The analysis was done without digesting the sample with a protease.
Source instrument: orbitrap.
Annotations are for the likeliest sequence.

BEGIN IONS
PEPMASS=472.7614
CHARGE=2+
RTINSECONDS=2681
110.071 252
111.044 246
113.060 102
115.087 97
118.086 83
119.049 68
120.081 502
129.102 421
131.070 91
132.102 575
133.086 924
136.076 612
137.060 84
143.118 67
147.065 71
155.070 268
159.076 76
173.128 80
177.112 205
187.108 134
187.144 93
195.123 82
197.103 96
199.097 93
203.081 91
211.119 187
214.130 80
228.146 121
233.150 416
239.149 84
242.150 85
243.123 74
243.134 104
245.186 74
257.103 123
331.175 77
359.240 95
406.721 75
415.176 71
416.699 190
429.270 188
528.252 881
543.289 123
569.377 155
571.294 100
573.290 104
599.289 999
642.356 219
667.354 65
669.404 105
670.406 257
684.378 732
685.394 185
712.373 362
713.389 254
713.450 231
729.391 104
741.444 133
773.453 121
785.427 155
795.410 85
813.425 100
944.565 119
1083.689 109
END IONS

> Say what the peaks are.
132.102 is y1 +L, 233.150 is y2 +T, 214.130 is b2 +GR, 528.252 is b5 +AQD, 599.289 is b6 +A, 712.373 is b7 +L, 813.425 is b8 +T, 713.389 is y7-H2O, 197.103 is b2-NH3, 795.410 is b8-H2O, 571.294 is a6, 684.378 is a7, 785.427 is a8

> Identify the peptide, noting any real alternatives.
GRAQDALTL
ID confidence: 99%

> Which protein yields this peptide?
Fanconi anemia group G protein (FANCG, O15287), residues 408 to 416.

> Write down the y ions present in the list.
y1 and y2.

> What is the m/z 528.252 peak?
The peak at m/z 528.252 is assigned to b5, which represents the first 5 residues (GRAQD), charge 1+.